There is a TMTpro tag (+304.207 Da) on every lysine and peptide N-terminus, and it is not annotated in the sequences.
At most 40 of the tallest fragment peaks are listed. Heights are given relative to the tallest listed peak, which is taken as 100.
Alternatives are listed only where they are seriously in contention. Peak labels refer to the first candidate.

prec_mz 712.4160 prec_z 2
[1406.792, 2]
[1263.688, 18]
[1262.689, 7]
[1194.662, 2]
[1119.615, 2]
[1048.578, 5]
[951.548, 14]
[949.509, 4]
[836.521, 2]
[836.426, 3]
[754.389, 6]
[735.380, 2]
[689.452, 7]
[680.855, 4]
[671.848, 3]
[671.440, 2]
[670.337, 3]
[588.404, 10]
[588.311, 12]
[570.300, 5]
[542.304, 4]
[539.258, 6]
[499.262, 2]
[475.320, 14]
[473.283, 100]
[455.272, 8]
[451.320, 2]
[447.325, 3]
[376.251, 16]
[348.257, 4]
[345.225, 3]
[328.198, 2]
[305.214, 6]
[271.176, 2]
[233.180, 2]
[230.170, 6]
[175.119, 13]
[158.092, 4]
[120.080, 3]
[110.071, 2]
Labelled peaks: 120.080 immonium F; 158.092 y1-NH3; 175.119 y1; 271.176 y2-NH3; 305.214 whole tag; 328.198 y3-NH3; 345.225 y3; 348.257 a1; 376.251 b1; 447.325 a2; 455.272 y4-H2O; 473.283 y4; 475.320 b2; 588.311 y5; 588.404 b3; 671.440 b4-H2O; 689.452 b4; 735.380 y6; 836.426 y7; 836.521 b5; 949.509 y8; 951.548 b6; 1048.578 y9
Hits:
* AVITFN(+0.98)QGLR (0.99)
Formula: C58[13C]7H107N15[15N]2O18 | Monoisotopic mass: 1422.8156 Da | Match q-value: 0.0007 | From protein: Acetyl-coenzyme A synthetase 2-like, mitochondrial (Acss1, Q99NB1) | Location: 208-217 | Protein's organism: Mus musculus | Neutral mass: 1422.817 Da | Residues whose order the peaks leave open: G8-L9

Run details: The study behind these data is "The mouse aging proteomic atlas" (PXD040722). organism=Mus musculus. Experimental condition: strain: C57BL/6J; genotype: wild type; mixed in run: ages 6, 15, 24 and 30 months. The proteins were cleaved with trypsin. The peptides were measured on Orbitrap Fusion Lumos.